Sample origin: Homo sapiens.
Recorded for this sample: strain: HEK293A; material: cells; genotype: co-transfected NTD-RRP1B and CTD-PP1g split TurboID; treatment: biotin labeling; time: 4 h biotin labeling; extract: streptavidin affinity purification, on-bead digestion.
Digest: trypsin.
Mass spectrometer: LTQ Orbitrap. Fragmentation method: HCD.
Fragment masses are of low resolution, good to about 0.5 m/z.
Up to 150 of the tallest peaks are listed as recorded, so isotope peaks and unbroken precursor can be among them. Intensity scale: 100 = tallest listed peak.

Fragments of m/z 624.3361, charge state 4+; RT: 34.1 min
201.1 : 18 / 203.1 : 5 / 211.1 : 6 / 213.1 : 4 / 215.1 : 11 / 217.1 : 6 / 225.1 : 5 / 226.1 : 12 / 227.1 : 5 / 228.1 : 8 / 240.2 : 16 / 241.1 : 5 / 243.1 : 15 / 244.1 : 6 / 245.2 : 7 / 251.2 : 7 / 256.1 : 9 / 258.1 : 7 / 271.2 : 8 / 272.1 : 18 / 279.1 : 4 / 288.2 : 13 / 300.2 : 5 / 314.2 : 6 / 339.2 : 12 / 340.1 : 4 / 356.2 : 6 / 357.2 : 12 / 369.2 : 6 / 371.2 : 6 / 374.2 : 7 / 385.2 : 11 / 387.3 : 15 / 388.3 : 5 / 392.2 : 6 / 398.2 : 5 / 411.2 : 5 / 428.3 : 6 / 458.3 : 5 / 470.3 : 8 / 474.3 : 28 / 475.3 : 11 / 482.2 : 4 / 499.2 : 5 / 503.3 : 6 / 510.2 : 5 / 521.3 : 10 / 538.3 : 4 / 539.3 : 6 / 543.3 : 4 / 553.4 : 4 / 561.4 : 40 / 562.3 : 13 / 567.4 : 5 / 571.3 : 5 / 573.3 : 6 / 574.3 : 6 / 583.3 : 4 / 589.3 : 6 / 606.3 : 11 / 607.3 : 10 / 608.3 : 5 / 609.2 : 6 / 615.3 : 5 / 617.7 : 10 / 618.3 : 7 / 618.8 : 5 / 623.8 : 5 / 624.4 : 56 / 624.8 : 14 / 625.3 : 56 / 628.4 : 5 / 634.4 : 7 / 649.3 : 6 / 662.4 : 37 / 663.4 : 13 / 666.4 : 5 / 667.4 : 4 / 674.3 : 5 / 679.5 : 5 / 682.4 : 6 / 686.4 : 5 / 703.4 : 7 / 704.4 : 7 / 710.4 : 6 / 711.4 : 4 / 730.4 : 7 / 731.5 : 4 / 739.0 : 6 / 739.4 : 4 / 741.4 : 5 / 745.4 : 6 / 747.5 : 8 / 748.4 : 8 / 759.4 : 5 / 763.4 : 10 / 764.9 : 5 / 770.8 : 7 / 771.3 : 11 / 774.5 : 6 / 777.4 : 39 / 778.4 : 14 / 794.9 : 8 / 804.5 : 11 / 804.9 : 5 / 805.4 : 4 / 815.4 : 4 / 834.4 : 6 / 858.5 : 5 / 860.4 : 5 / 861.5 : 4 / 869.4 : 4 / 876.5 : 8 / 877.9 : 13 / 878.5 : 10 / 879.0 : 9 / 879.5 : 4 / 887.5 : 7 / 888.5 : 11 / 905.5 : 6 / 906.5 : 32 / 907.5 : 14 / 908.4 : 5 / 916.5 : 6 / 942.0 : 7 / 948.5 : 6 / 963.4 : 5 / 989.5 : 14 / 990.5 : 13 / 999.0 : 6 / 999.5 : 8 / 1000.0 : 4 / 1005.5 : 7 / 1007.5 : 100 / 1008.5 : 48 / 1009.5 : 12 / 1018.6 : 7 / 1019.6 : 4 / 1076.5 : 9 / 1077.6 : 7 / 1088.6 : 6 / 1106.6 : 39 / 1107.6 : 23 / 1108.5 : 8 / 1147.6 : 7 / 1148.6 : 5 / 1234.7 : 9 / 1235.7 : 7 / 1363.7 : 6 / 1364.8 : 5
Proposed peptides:
* LAAELNKFMLEKVTEDTSSVLR (0.99)
Calculated mass: 2493.3149 Da | Mass error: +0.2 ppm | Share of listed intensity explained: 44% | Backbone bonds with an ion: 18 of 21 | Source protein: Propionyl-CoA carboxylase alpha chain, mitochondrial (PCCA, P05165) | Residues: 642-663 | Organism: Homo sapiens | Precursor neutral mass: 2493.315 Da
Peak labels: 1007.5 is y9, 1008.5 is y9 isotope, 561.4 is y5, 777.4 is y7, 1106.6 is y10, 662.4 is y6, 906.5 is y8, 474.3 is y4, 1107.6 is y10 isotope, 387.3 is y3, 907.5 is y8 isotope, 989.5 is y9-H2O, 778.4 is y7 isotope, 562.3 is y5 isotope, 288.2 is y2, 663.4 is y6 isotope, 877.9 is y15²⁺, 357.2 is a4, 385.2 is b4, 475.3 is y4 isotope, 804.5 is y14²⁺, 888.5 is y8-H2O, 617.7 is y11²⁺, 256.1 is b3, 1234.7 is y11, 999.5 is y17²⁺, 271.2 is y2-NH3, 470.3 is a5, 1235.7 is y11 isotope, 887.5 is b8, 942.0 is y16²⁺, 1018.6 is b9, 1088.6 is y10-H2O, 682.4 is y12²⁺, 1363.7 is y12, 759.4 is y7-H2O, 388.3 is y3 isotope, 1364.8 is y12 isotope, 1019.6 is b9 isotope